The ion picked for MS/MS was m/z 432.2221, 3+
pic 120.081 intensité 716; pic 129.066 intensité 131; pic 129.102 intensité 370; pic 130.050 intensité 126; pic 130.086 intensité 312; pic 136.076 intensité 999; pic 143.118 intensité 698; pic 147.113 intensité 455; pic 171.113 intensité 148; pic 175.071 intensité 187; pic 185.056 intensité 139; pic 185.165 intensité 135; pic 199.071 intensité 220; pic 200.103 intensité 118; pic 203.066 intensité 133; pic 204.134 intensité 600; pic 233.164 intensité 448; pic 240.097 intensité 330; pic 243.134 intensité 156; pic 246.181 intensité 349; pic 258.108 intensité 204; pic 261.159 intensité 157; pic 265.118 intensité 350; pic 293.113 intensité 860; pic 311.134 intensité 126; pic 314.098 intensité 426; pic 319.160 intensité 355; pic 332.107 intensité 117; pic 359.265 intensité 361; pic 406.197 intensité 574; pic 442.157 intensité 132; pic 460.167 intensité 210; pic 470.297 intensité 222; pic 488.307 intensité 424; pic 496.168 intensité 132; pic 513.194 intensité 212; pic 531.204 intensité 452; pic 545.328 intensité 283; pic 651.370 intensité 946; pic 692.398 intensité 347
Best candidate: DSEQALYELVK - 99%
Chemical formula: C57H91N13O21
Error: -0.6 ppm
Cleavages seen: 9 of 10
Protein: Mesoderm induction early response protein 2 (MIER2, Q8N344)
Ion assignments:
pic 120.081 intensité 716 ?; pic 129.066 intensité 131 ?; pic 129.102 intensité 370 y1-H2O; pic 130.050 intensité 126 ?; pic 130.086 intensité 312 y1-NH3; pic 136.076 intensité 999 immonium Y; pic 143.118 intensité 698 ?; pic 147.113 intensité 455 y1; pic 171.113 intensité 148 ?; pic 175.071 intensité 187 a2; pic 185.056 intensité 139 b2-H2O; pic 185.165 intensité 135 ?; pic 199.071 intensité 220 ?; pic 200.103 intensité 118 QA internal; pic 203.066 intensité 133 b2; pic 204.134 intensité 600 ?; pic 233.164 intensité 448 ?; pic 240.097 intensité 330 EQ-H2O internal; pic 243.134 intensité 156 EL internal; pic 246.181 intensité 349 y2; pic 258.108 intensité 204 EQ internal; pic 261.159 intensité 157 ?; pic 265.118 intensité 350 YE-CO internal; pic 293.113 intensité 860 YE internal; pic 311.134 intensité 126 ?; pic 314.098 intensité 426 b3-H2O; pic 319.160 intensité 355 ?; pic 332.107 intensité 117 b3; pic 359.265 intensité 361 y3; pic 406.197 intensité 574 LYE internal; pic 442.157 intensité 132 b4-H2O; pic 460.167 intensité 210 b4; pic 470.297 intensité 222 y4-H2O; pic 488.307 intensité 424 y4; pic 496.168 intensité 132 ?; pic 513.194 intensité 212 b5-H2O; pic 531.204 intensité 452 b5; pic 545.328 intensité 283 ?; pic 651.370 intensité 946 y5; pic 692.398 intensité 347 ?

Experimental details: Species of origin: Homo sapiens. Digested with trypsin. Which fragmentation method? HCD.